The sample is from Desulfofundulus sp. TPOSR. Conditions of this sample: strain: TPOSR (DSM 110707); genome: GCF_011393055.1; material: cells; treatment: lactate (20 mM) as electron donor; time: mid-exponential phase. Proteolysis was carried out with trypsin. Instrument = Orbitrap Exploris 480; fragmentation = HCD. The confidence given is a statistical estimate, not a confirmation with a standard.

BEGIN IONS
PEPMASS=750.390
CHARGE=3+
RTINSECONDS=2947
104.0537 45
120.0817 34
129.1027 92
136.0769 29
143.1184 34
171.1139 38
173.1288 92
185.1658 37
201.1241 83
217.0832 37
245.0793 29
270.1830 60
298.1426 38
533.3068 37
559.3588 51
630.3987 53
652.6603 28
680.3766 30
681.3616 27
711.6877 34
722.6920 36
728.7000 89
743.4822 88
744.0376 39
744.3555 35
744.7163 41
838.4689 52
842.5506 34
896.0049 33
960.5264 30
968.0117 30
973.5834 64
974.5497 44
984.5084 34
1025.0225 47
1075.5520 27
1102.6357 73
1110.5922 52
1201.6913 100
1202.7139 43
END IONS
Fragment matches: 104.0537 (imm. M), 129.1027 (y1-H2O), 173.1288 (a2), 201.1241 (b2), 217.0832 (internal TD), 245.0793 (internal DE), 298.1426 (b3-H2O), 559.3588 (y5), 630.3987 (y6), 743.4822 (y7), 744.7163 (p-NH3^3+), 838.4689 (y15^2+), 842.5506 (y8), 973.5834 (y9), 1025.0225 (y18^2+), 1075.5520 (y19^2+), 1102.6357 (y10), 1201.6913 (y11)
Plausible peptides:
- VTDEETMEIVEMVLAGKLNK (99%)
Matched intensity: 55%
Bond coverage: 10 of 19
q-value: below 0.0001
Source protein: Acetylglutamate kinase (argB, A0A1M6J1V5)
Neutral mass: 2248.148 Da